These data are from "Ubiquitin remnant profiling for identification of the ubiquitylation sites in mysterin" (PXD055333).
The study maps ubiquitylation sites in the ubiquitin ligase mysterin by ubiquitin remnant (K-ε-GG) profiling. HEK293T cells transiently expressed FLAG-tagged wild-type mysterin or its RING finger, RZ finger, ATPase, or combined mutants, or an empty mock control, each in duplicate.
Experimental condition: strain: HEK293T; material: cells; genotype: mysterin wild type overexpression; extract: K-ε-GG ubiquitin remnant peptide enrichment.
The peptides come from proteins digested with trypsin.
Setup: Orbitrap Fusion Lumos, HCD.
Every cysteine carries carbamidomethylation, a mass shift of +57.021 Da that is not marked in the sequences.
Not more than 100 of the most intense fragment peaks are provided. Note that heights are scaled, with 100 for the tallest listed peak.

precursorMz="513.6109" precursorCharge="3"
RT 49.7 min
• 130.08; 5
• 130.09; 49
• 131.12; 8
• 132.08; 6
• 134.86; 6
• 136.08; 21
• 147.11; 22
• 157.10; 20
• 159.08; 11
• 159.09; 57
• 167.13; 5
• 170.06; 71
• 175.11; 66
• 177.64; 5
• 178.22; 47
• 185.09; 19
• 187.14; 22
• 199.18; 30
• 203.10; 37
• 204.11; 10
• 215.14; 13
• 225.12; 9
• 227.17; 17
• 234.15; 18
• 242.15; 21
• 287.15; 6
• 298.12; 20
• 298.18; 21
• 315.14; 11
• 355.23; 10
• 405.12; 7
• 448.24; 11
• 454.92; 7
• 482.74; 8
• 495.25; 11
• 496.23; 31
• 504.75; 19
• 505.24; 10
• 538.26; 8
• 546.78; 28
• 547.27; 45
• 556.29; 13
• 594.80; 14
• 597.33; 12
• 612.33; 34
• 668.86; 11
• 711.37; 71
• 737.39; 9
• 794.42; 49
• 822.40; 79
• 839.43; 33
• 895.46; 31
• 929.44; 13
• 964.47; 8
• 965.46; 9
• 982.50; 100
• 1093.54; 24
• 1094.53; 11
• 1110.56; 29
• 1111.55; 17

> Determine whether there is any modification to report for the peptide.
Yes. On the peptide: a diglycine remnant of ubiquitin on K9.

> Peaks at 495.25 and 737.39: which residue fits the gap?
Difference 242.14, in line with lysine (K) with a diglycine remnant of ubiquitin (residue mass 242.14).

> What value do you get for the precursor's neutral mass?
Subtract 1.00728 from the m/z and multiply the result by 3: 1537.811 Da.

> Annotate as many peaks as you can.
y1-NH3: 130.09
y1: 147.11
int(TG): 159.08
a2: 175.11
b2-H2O: 185.09
int(TI-CO): 187.14
int(IL-CO): 199.18
b2: 203.10
int(TI): 215.14
int(IL): 227.17
y2: 234.15
int(LQ): 242.15
b3-H2O: 298.18
int(ILQ): 355.23
y7 2+: 448.24
y8-H2O 2+: 482.74
y4: 495.25
y9-H2O 2+: 546.78
y9-NH3 2+: 547.27
y10 2+: 612.33
y11 2+: 668.86
y5: 737.39
y6: 794.42
y7: 895.46
y8-H2O: 964.47
y8-NH3: 965.46
y8: 982.50
y9-NH3: 1093.54
y9: 1110.56

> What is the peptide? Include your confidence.
TTILQSTGK(gg)NFSK, 99%